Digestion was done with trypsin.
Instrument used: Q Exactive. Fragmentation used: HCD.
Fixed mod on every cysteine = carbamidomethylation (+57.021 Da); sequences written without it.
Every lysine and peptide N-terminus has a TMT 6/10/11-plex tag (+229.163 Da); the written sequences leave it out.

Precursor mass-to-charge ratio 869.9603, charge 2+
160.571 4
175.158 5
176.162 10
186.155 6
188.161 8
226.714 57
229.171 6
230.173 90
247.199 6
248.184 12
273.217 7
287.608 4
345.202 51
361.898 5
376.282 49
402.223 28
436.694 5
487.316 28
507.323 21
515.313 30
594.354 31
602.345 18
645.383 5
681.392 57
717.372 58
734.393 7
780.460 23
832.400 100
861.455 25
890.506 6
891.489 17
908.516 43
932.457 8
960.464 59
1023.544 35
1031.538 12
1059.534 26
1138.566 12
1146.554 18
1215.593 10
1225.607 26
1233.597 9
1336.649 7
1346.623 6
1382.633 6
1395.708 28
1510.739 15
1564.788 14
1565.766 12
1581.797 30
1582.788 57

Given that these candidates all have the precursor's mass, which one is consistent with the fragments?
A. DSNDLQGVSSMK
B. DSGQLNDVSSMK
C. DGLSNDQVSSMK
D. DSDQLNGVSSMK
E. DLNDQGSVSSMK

Final answer: C, DGLSNDQVSSMK.

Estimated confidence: very high
Ions assigned:
230.173  cleaved tag
345.202  b1
376.282  y1
402.223  b2
487.316  a3
507.323  y2
515.313  b3
594.354  y3
602.345  b4
681.392  y4
780.460  y5
861.455  p-NH3++
890.506  y6-H2O
891.489  y6-NH3
908.516  y6
1023.544  y7
1215.593  b10-NH3
1346.623  b11-NH3